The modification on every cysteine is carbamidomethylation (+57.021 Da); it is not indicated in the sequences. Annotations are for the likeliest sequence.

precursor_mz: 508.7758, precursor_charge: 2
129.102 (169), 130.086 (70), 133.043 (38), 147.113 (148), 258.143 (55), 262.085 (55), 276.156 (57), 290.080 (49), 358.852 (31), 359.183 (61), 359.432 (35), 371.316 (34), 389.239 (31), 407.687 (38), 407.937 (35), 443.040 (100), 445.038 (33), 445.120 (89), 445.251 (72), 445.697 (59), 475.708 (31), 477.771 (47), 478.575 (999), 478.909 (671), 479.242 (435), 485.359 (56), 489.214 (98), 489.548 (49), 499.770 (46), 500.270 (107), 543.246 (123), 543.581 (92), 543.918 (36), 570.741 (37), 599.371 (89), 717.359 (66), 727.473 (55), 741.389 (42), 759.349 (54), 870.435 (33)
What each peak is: 129.10: y1-H2O, 130.09: y1-NH3, 133.04: a1, 147.11: y1, 258.14: y2-H2O, 262.09: a2, 276.16: y2, 290.08: b2, 389.24: y3, 499.77: prec-H2O(2+), 500.27: prec-NH3(2+), 599.37: y5, 727.47: y6, 741.39: b6, 870.44: b7
Putative peptide: CEKPLLEK, very strong
Modified residues: only the fixed ones
Molecular formula: C44H77N11O14S
Monoisotopic mass: 1015.5372 Da
Precursor error: -0.2 ppm
Explained intensity: 24%
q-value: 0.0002
From protein: Albumin (ALB, P02768)
Protein positions: 303-310
Protein's organism: Homo sapiens
Termini: one end was not made by the enzyme
Residues whose order the peaks leave open: C1-E2, P4-L5

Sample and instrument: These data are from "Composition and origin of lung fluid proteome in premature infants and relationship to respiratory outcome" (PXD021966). The sample comes from Homo sapiens. Experimental condition: material: tracheal aspirate; clinical group: intubated premature infant with lung injury. The proteins underwent trypsin digestion. Peptides were fragmented with HCD and the spectra were recorded on Q Exactive.